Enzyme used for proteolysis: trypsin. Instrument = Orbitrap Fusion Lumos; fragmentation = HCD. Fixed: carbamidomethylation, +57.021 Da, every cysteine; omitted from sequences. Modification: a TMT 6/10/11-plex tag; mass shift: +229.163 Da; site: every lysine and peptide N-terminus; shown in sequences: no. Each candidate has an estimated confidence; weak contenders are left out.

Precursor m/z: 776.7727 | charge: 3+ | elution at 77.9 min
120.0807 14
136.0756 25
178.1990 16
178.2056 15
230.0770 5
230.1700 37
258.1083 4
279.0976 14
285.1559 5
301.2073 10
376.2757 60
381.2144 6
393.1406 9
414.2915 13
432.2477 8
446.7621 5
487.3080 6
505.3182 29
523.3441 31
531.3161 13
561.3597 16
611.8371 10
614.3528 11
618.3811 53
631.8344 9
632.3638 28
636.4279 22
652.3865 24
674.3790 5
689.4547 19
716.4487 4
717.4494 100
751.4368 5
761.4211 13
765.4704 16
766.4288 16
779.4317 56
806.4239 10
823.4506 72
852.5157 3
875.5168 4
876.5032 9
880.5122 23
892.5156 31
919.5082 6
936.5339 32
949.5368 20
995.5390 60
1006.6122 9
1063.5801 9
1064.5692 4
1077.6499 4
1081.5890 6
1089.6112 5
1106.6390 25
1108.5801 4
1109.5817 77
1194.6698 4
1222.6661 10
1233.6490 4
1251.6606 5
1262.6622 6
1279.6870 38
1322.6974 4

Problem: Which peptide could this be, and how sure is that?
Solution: ALFGVYDNIGILGNFEK
Estimated confidence: 0.99

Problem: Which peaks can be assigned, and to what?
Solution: F immonium at 120.0807; Y immonium at 136.0756; int. DN at 230.0770; whole tag at 230.1700; int. YD at 279.0976; int. NIG at 285.1559; b1 at 301.2073; y1 at 376.2757; int. YDN at 393.1406; b2 at 414.2915; y2-H2O at 487.3080; y2 at 505.3182; b3 at 561.3597; b4 at 618.3811; y3 at 652.3865; a5 at 689.4547; b5 at 717.4494; y4 at 766.4288; y5 at 823.4506; a6 at 852.5157; b6 at 880.5122; y6-NH3 at 919.5082; y6 at 936.5339; b7 at 995.5390; a8 at 1081.5890; y8-NH3 at 1089.6112; y8 at 1106.6390; b8 at 1109.5817; a9 at 1194.6698; b9 at 1222.6661; b10-NH3 at 1262.6622; b10 at 1279.6870